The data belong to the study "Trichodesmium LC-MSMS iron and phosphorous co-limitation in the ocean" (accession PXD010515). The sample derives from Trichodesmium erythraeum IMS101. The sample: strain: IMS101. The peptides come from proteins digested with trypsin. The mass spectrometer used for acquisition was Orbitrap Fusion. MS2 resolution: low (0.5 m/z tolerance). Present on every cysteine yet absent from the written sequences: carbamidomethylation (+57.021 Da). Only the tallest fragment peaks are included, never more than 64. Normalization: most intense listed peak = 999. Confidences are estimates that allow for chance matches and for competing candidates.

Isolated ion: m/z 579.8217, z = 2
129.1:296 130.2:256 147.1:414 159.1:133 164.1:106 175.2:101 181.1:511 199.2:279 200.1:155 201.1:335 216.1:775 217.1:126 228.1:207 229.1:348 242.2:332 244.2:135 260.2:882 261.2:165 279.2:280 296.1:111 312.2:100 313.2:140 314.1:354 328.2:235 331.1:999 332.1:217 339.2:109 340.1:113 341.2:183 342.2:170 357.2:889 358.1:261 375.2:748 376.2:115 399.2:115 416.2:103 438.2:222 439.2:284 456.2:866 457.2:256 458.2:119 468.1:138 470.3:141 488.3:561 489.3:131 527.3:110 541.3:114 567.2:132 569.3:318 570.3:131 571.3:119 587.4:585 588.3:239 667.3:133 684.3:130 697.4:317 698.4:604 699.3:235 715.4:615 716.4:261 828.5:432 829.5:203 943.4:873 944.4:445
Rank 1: SQDIQVIDLK
Estimated confidence: 0.99
Other candidates: none
Chemical formula: C50H87N13O18
Monoisotopic mass: 1157.6292 Da
Error: -0.3 ppm
Intensity explained: 51%
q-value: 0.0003
Protein match: Glutamine synthetase (Tery_3834, Q10XZ7)
Taxon: Trichodesmium erythraeum
Precursor neutral mass: 1157.629 Da
Residues whose order the peaks leave open: S1-Q2
Assignments: 147.1 y1; 260.2 y2; 375.2 y3; 488.3 y4; 587.4 y5; 715.4 y6; 828.5 y7; 943.4 y8; 216.1 b2; 331.1 b3; 129.1 y1-18; 242.2 y2-18; 470.3 y4-18; 199.2 b2-17; 313.2 b3-18; 314.1 b3-17; 416.2 a4; 376.2 y3 M+1; 489.3 y4 M+1; 588.3 y5 M+1; 716.4 y6 M+1; 829.5 y7 M+1; 944.4 y8 M+1